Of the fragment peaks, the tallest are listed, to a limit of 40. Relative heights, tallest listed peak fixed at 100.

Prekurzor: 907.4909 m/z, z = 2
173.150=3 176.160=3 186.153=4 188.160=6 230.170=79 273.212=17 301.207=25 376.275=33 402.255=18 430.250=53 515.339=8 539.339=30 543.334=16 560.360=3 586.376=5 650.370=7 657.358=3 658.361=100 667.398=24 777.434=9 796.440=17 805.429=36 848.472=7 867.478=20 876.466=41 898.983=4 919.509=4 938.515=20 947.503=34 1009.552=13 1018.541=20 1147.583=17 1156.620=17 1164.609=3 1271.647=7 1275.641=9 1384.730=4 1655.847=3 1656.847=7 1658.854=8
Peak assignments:
  376.28 y1
  539.34 y2
  667.40 y3
  796.44 y4
  867.48 y5
  938.52 y6
  1009.55 y7
  1156.62 y8
  1271.65 y9
  1384.73 y10
  301.21 b1
  430.25 b2
  543.33 b3
  658.36 b4
  805.43 b5
  876.47 b6
  947.50 b7
  1018.54 b8
  1147.58 b9
  1275.64 b10
  650.37 y3-17
  273.21 a1
  402.26 a2
  515.34 a3
  777.43 a5
  848.47 a6
  919.51 a7
  898.98 p-17^2+
  230.17 tag ion
Top candidate: [+229.1629]-AELDFAAAEQYK[+229.1629]
Confidence: firm
Could also be: none in contention
Mods: a TMT 6/10/11-plex tag on the N-terminus and a TMT 6/10/11-plex tag on K12
Chemical formula: C77[13C]8H130N16[15N]2O25
Calculated mass: 1812.9664 Da
Error: +0.5 ppm
Explained intensity: 93%
Protein match: protein-serine/threonine phosphatase (PpD3, Q9VH81)
Residues whose order the peaks leave open: none

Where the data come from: The sample was prepared from Drosophila melanogaster. The sample: run type: fraction series; strain: w1118; material: thorax (skeletal muscle), male; mixed conditions: age 1 week and 8 weeks; fraction: 11. Proteins were proteolysed with trypsin. MS instrument: Orbitrap Fusion | fragmentation: HCD.